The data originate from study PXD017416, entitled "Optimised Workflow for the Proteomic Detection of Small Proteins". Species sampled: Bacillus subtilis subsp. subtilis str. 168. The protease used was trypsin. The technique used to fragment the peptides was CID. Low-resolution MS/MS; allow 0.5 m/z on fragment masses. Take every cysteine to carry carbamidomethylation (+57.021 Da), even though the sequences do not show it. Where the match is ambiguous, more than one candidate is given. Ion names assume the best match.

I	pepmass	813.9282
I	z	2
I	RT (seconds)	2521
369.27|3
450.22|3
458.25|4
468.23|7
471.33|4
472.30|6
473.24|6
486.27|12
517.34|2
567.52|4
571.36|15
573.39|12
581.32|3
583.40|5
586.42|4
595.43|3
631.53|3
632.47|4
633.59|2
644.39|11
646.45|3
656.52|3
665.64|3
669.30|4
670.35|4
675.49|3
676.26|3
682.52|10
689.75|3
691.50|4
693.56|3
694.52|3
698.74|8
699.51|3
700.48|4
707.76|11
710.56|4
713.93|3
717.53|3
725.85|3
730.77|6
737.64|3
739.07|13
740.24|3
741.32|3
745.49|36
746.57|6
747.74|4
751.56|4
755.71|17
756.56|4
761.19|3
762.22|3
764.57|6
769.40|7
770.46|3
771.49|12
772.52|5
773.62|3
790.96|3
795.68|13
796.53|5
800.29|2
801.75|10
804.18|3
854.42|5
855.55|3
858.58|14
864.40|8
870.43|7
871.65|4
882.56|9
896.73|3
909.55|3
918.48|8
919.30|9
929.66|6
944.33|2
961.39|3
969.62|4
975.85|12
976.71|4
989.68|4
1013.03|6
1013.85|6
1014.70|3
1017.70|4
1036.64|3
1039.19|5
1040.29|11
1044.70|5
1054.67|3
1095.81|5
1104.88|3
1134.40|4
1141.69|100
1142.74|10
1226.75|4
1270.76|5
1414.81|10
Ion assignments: y5 at 573.39, y6 +A at 644.39, y7 +T at 745.49, y8 +I at 858.58, y9 +A at 929.66, y10 +D at 1044.70, y11 +P at 1141.69, y11 2+ at 571.36, y12 +E at 1270.76, y14 +GS at 1414.81, b5 at 486.27, b6 +P at 583.40, b8 +DA at 769.40, b9 +I at 882.56, b11 +TA at 1054.67, b13 +GD at 1226.75, b5-H2O at 468.23, b11-H2O at 1036.64, a5 at 458.25, y7 isotope at 746.57, b8 isotope at 770.46, y11 isotope at 1142.74
Plausible peptides:
1) VLGSEPDAITAGDIIR (90%)
Modifications: none
Molecular formula: C70H119N19O25
Monoisotopic mass: 1625.8625 Da
Cleavages seen: 10 of 15
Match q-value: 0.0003
Peptide ends: one end was not made by the enzyme
Order taken from the database: V1-L2, G3-S4, G12-D13, I14-R16